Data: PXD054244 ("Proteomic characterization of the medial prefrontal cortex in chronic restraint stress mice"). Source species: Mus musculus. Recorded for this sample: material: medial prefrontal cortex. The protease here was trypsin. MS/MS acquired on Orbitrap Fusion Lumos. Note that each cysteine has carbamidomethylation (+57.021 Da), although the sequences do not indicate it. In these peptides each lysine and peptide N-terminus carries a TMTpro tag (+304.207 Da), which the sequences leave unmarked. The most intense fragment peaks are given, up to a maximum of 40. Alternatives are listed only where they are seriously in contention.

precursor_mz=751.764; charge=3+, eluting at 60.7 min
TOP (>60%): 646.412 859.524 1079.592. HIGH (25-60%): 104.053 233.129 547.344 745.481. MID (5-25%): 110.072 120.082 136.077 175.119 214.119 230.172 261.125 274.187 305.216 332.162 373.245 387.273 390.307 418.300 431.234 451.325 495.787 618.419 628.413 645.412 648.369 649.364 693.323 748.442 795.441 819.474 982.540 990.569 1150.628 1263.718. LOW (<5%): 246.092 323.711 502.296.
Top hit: IEVVNMLAPYAVFDIVR
Confidence: 0.99
Other contenders: n/a
Monoisotopic mass: 2252.2564 Da
Bond coverage: 16 of 16
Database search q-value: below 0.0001
Neutral mass: 2252.270 Da
Order not fixed by the main ion series: none
Identified fragments: 104.053 M immonium, 120.082 F immonium, 136.077 Y immonium, 175.119 y1, 214.119 internal-VN, 233.129 internal-PY-CO, 246.092 internal-NM, 261.125 internal-PY, 274.187 y2, 305.216 tag ion, 332.162 internal-APY, 387.273 y3, 390.307 a1, 418.300 b1, 502.296 y4, 547.344 b2, 618.419 a3, 646.412 b3, 649.364 y5, 693.323 internal-PYAVFD, 745.481 b4, 748.442 y6, 819.474 y7, 859.524 b5, 982.540 y8, 990.569 b6, 1079.592 y9, 1150.628 y10, 1263.718 y11